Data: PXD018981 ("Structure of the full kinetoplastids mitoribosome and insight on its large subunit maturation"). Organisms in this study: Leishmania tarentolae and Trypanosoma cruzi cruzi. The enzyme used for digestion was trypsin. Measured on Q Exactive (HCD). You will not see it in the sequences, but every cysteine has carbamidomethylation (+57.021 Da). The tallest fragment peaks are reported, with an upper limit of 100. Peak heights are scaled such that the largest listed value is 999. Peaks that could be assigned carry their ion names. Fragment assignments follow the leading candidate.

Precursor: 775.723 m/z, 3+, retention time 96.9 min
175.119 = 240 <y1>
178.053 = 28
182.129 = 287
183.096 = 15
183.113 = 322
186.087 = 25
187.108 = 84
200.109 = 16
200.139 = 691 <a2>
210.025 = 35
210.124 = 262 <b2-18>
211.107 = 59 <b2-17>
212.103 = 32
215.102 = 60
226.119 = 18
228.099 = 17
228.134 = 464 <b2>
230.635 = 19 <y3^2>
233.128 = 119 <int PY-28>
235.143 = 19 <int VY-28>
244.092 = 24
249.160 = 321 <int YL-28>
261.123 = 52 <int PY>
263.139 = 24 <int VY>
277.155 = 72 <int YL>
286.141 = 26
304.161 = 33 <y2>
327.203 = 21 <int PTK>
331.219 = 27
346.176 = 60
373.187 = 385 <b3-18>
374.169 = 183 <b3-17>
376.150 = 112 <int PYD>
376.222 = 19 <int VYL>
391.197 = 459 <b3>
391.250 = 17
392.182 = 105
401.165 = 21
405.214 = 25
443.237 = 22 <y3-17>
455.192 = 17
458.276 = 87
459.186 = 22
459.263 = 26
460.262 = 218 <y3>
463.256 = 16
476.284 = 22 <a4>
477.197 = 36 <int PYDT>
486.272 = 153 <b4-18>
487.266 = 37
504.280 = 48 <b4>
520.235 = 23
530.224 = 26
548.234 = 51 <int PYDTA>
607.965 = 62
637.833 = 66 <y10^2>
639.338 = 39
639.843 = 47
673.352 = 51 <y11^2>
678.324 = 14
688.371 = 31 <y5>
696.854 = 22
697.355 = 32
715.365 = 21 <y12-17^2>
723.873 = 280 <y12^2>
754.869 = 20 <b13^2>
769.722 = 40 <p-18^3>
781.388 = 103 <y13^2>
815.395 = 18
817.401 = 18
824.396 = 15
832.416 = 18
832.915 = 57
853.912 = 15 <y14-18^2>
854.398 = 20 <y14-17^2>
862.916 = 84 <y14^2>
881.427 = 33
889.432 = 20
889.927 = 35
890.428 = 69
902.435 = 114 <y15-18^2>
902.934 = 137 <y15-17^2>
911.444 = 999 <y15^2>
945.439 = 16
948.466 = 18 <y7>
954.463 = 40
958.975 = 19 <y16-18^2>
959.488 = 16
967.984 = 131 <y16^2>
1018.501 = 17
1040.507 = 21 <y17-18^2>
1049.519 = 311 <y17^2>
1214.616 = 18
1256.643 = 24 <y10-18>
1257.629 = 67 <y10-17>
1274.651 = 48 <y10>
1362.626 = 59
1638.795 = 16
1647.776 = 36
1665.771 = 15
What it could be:
1) QVYLPYDTAPTKMELDRER [confident]
Modified residues: none | Chemical formula: C102H161N27O33S | Explained intensity: 75% | Cleavages seen: 14 of 18 | Organism: Leishmania tarentolae